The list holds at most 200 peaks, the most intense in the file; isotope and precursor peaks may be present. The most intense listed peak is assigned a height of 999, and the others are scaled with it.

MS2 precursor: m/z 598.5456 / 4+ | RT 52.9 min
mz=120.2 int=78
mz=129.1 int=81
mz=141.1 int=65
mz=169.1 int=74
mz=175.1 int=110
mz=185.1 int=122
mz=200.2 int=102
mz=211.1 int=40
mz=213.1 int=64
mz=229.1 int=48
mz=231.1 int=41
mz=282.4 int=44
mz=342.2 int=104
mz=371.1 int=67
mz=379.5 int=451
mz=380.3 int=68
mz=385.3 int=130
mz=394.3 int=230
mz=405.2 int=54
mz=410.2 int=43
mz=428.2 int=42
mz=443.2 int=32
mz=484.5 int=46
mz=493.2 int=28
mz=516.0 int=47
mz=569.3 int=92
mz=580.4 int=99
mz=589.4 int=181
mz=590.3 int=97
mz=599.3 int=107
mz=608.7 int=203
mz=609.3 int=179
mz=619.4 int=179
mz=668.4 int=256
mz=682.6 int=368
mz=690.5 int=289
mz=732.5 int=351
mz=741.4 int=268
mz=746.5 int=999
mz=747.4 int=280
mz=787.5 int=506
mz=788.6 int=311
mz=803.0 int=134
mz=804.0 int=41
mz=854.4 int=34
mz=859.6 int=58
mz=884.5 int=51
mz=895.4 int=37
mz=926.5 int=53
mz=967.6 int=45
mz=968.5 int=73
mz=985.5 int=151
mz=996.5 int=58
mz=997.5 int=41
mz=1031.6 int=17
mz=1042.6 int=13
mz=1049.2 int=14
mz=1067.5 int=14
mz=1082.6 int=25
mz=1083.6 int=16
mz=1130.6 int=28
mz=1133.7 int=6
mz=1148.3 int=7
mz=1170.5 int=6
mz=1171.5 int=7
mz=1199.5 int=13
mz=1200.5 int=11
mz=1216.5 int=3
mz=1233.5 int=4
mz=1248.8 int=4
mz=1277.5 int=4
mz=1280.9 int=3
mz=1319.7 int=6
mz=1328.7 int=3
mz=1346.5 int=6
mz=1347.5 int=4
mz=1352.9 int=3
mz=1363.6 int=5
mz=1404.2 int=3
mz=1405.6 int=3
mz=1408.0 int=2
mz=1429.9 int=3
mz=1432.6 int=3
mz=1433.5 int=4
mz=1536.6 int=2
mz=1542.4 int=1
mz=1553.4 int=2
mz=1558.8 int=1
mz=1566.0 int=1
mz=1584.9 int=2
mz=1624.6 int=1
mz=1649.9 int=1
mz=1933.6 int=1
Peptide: GWRREESEEGFQIPATITER - 99%
Monoisotopic mass: 2390.1615 Da; Error: -3.4 ppm; Share of listed intensity explained: 38%; Bonds covered: 11 of 19; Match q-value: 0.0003; Precursor neutral mass: 2390.153 Da; Residues the ladder does not order: G1-R3, R4-E5, E6-E8, Q12-I13, T16-I17, T18-E19
Marked peaks: 120.2 is imm. F; 175.1 is y1; 394.3 is y7^2+; 405.2 is y3; 516.0 is b8^2+; 580.4 is b9^2+; 608.7 is b10^2+; 619.4 is y5; 668.4 is b5-NH3; 682.6 is b11^2+; 690.5 is y6; 787.5 is y7; 788.6 is y7 isotope; 803.0 is b13^2+; 854.4 is y15^2+; 884.5 is b7-NH3; 996.5 is y17^2+; 1216.5 is b10; 1363.6 is b11

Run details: Material from Mus musculus was analysed. The sample: strain: Swiss; material: brain synaptic membrane fraction; time: postnatal day 15. Digestion: trypsin. Recorded with HCD fragmentation (instrument: Orbitrap Fusion). Fragment m/z values are accurate only to about 0.5.